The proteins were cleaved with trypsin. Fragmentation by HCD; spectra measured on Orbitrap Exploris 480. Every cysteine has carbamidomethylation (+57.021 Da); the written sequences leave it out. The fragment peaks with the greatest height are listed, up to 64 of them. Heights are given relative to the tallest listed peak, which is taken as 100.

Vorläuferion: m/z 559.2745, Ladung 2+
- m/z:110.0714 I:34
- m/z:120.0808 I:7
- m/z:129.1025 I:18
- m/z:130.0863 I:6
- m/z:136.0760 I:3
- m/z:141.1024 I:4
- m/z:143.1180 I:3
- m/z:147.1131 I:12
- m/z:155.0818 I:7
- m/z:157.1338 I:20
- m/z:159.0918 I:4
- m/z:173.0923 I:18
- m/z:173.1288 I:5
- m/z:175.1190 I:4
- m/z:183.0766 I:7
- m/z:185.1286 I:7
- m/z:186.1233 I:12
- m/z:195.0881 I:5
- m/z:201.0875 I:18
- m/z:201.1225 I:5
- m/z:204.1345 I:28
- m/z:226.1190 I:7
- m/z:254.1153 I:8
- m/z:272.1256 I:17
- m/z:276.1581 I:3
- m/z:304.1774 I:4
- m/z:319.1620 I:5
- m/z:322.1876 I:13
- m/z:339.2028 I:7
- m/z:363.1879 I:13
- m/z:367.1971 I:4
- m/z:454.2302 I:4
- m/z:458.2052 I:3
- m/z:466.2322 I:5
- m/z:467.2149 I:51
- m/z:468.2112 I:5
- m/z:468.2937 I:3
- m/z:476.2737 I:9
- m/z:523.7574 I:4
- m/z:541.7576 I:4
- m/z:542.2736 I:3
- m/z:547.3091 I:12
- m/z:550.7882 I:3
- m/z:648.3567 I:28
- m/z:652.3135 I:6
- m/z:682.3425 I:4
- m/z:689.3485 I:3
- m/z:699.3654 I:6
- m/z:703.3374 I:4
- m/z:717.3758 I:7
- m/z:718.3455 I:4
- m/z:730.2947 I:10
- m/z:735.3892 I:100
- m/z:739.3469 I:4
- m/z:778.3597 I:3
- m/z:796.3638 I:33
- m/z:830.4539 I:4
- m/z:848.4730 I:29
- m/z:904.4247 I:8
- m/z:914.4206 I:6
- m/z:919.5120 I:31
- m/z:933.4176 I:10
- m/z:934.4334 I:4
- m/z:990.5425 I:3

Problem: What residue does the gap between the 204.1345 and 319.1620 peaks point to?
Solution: A residue mass of 115.0269, that of aspartate (D), matches the observed gap of 115.0275.

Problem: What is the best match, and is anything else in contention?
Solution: ALHGSWFDGK 99%

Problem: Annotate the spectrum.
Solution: 110.0714 imm. H | 120.0808 imm. F | 129.1025 y1-H2O | 130.0863 y1-NH3 | 147.1131 y1 | 157.1338 a2 | 159.0918 imm. W | 185.1286 b2 | 186.1233 y2-H2O | 204.1345 y2 | 304.1774 b3-H2O | 319.1620 y3 | 322.1876 b3 | 458.2052 y8-H2O++ | 467.2149 y8++ | 523.7574 y9++ | 739.3469 y6 | 778.3597 y7-H2O | 796.3638 y7 | 914.4206 b8 | 933.4176 y8

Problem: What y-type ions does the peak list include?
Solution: y1, y2, y3, y6, y7, y8 and y9.

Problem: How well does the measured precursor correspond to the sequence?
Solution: m/z calculated: 559.2749. Resulting error: -0.7 ppm.

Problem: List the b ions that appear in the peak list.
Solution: b2, b3 and b8.

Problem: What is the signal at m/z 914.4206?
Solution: The annotation at m/z 914.4206 is b8, which stands for the first 8 residues (ALHGSWFD), charge 1+.